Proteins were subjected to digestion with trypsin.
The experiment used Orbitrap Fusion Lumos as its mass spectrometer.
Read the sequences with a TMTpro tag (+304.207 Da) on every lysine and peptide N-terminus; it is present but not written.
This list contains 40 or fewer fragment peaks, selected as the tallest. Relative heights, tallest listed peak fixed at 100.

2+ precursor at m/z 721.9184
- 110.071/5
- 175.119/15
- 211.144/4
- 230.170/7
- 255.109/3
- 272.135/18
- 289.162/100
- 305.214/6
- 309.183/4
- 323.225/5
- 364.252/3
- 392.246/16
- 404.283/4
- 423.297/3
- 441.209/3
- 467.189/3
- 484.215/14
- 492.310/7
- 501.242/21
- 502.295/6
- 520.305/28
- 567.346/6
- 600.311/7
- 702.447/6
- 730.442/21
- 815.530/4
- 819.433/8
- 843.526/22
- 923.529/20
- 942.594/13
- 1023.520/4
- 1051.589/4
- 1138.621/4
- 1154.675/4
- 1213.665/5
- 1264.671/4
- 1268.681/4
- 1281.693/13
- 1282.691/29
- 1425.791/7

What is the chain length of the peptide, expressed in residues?
The peptide has 10 residues.

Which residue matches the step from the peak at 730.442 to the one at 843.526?
Between the peaks lies a gap of 113.084, matching leucine or isoleucine (L/I), for which the residue mass is 113.084.

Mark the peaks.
{"y1": 175.12, "int. PL": 211.14, "y2-NH3": 272.14, "y2": 289.16, "intact tag": 305.21, "a1": 364.25, "b1": 392.25, "int. PLLV": 423.30, "y4-NH3": 484.22, "a2": 492.31, "y4": 501.24, "b2-H2O": 502.30, "b2": 520.31, "y5": 600.31, "a4": 702.45, "b4": 730.44, "a5": 815.53, "b5": 843.53, "y8": 923.53, "b6": 942.59, "y9": 1051.59, "b8": 1154.68}

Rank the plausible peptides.
- SQPLLVPDNR	confident

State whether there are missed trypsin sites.
There are none.

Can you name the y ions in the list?
y1, y2, y4, y5, y8 and y9.

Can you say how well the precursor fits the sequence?
The expected m/z is 721.9180, making the error +0.6 ppm.